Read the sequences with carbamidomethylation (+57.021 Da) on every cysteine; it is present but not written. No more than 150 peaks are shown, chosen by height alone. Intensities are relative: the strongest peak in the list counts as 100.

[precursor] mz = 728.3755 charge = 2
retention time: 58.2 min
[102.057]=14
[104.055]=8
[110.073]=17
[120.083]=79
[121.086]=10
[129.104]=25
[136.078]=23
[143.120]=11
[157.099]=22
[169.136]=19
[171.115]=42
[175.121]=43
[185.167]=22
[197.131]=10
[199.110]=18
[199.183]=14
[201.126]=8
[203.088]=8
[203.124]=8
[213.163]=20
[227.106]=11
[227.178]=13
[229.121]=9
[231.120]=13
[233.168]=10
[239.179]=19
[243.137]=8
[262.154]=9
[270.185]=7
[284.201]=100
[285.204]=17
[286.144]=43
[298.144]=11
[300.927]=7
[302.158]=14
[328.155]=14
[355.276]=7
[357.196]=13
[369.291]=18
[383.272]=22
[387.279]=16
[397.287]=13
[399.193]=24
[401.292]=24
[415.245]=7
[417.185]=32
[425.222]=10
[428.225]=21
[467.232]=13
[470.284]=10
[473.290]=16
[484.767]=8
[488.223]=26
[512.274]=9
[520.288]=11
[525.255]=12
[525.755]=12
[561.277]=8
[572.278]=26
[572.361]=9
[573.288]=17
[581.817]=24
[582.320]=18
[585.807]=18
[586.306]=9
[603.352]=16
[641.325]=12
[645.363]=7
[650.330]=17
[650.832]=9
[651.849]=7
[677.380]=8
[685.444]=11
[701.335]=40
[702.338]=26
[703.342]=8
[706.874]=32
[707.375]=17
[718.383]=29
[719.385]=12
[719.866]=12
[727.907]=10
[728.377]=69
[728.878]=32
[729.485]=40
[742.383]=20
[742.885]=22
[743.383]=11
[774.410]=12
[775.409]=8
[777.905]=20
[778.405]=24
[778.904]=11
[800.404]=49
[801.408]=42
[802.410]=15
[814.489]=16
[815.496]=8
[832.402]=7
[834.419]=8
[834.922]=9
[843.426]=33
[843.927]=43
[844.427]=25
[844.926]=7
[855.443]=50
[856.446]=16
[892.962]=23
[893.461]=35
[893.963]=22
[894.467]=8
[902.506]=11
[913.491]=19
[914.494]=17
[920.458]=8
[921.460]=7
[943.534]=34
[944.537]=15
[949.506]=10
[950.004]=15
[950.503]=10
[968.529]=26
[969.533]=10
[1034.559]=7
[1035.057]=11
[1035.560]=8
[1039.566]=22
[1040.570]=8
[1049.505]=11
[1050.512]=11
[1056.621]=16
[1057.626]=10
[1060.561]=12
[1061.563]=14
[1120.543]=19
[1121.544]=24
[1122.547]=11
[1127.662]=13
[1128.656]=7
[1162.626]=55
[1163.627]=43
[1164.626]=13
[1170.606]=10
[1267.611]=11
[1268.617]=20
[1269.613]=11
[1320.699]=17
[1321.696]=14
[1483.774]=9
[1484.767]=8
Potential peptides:
  (carb)-IEMALHDTDVLR (very likely, 85%)
Modifications: carbamylation on the N-terminus | Molecular formula: C61H102N18O21S | Calculated monoisotopic mass: 1454.7188 Da | Error: +12.1 ppm | Intensity explained: 25% | Precursor neutral mass: 1454.736 Da
Ion assignments: 102.057 is E immonium | 104.055 is M immonium | 110.073 is H immonium | 129.104 is a1 | 157.099 is b1 | 175.121 is y1 | 286.144 is b2 | 387.279 is y3 | 417.185 is b3 | 428.225 is y7^2 | 467.232 is internal LHDT | 484.767 is y8^2 | 488.223 is b4 | 520.288 is y9^2 | 585.807 is y10^2 | 586.306 is y10^2+i | 603.352 is y5 | 641.325 is y11-18^2 | 650.330 is y11^2 | 650.832 is y11^2+i | 718.383 is y6 | 719.385 is y6+i | 719.866 is p-17^2 | 728.377 is p^2 | 728.878 is p^2+i | 855.443 is y7 | 856.446 is y7+i | 968.529 is y8 | 969.533 is y8+i | 1039.566 is y9 | 1040.570 is y9+i | 1170.606 is y10

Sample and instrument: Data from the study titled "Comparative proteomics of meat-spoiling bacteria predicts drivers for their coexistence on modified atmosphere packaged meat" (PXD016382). Sample conditions: material: bacterial cells; medium: meat simulation medium; time: exponential growth phase. Cleavage enzyme: trypsin. Instrument: Q Exactive HF-X (fragmentation by HCD).